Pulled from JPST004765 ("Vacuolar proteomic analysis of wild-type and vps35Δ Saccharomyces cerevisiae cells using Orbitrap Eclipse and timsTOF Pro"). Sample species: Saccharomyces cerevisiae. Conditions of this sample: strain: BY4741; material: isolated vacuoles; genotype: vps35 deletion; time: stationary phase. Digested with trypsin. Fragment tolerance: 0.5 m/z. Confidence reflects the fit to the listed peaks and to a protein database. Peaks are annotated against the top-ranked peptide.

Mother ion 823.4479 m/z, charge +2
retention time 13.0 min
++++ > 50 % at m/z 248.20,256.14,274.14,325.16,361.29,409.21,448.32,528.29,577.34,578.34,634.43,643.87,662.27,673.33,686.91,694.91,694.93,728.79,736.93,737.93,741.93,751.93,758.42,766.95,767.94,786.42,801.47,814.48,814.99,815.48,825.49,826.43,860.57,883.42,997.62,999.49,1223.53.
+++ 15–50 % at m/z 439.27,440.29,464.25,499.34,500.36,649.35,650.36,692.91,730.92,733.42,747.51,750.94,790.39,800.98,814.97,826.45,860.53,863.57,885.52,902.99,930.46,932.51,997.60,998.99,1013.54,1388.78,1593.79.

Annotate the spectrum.
  248.20 y2 +TK
  361.29 y3 +L
  448.32 y4 +S
  860.57 y7 +NLK(+57.02)
  997.62 y8 +H
  499.34 y8^2+
  1388.78 y11 +EVY
  694.93 y11^2+
  766.95 y13^2+ +GS
  649.35 b6
  786.42 b7 +H
  1013.54 b9 +NL
  814.48 precursor-H2O^2+

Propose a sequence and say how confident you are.
IGSEVYHNLK(+57.02)SLTK (0.85)